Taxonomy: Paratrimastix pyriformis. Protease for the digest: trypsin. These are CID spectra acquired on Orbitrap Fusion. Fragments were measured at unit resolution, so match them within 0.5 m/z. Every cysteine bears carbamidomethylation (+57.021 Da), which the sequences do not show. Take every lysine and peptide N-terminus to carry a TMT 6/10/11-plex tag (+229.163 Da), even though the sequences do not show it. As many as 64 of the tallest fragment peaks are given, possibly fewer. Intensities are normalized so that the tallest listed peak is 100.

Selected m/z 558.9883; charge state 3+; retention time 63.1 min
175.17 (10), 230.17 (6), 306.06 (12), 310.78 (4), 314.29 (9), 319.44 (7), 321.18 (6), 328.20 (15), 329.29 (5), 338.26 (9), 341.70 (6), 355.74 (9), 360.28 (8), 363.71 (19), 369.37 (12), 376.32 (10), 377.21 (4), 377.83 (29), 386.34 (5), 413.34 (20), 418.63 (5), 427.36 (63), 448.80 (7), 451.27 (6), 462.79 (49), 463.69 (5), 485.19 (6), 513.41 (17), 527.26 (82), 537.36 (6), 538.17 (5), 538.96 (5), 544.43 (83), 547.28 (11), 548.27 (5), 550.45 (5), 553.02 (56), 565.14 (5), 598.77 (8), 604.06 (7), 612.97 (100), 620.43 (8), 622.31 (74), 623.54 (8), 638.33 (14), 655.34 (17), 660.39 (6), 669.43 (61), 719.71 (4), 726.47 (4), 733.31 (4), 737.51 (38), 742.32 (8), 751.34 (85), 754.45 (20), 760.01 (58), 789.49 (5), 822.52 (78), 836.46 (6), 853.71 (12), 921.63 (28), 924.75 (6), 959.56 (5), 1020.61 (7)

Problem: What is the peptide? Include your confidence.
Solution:
1) RPATVVAEGNLYR 0.99

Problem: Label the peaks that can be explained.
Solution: 612.97 is b10(2+) | 751.34 is y6 | 527.26 is b8(2+) | 822.52 is y7 | 622.31 is y5 | 427.36 is b6(2+) | 669.43 is b11(2+) | 553.02 is prec-H2O(3+) | 462.79 is b7(2+) | 737.51 is b5-NH3 | 377.83 is b5(2+) | 921.63 is y8 | 754.45 is b5 | 655.34 is b4 | 328.20 is b4(2+) | 638.33 is b4-NH3 | 853.71 is b6 | 175.17 is y1 | 376.32 is y6(2+) | 338.26 is y2 | 1020.61 is y9 | 451.27 is y3 | 321.18 is y2-NH3 | 537.36 is b3-NH3 | 924.75 is b7 | 386.34 is b1 | 733.31 is y6-H2O

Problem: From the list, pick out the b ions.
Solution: b1, b4, b5, b6, b7, b8, b10 and b11.

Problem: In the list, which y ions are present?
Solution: y1, y2, y3, y5, y6, y7, y8 and y9.